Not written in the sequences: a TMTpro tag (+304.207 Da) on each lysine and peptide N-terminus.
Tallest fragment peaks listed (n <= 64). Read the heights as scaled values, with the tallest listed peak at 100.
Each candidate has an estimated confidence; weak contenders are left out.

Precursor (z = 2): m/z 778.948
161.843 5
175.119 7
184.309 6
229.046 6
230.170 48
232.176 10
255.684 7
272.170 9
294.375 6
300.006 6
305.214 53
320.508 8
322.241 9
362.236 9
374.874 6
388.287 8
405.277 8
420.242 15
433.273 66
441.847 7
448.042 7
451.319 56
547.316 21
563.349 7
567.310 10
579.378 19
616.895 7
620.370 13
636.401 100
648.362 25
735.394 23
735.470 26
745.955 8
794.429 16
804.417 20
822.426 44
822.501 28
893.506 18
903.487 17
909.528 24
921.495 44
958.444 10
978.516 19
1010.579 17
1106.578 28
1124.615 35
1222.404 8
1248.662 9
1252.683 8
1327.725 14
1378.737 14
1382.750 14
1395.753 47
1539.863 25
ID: QNTSSVGQK (0.99)
Modified residues: only the fixed ones; Calculated mass: 1555.8815 Da; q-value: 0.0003; Taxon: Mus musculus
Ion assignments: 305.21 -> cleaved tag, 405.28 -> a1, 433.27 -> b1, 451.32 -> y1, 547.32 -> b2, 579.38 -> y2, 620.37 -> a3, 636.40 -> y3, 648.36 -> b3, 735.39 -> b4, 735.47 -> y4, 794.43 -> a5, 804.42 -> b5-H2O, 822.43 -> b5, 822.50 -> y5, 893.51 -> a6, 903.49 -> b6-H2O, 909.53 -> y6, 921.50 -> b6, 978.52 -> b7, 1010.58 -> y7, 1106.58 -> b8, 1124.62 -> y8

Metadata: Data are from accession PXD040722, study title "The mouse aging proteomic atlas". Sample from Mus musculus. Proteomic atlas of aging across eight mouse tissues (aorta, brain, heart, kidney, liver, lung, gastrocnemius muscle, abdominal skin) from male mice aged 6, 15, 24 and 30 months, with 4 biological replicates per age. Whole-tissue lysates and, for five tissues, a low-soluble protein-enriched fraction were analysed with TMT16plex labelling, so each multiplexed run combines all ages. Sample details: strain: C57BL/6J; genotype: wild type; mixed in run: ages 6, 15, 24 and 30 months. Enzymatic digestion was performed using trypsin. These spectra were measured on Orbitrap Fusion Lumos.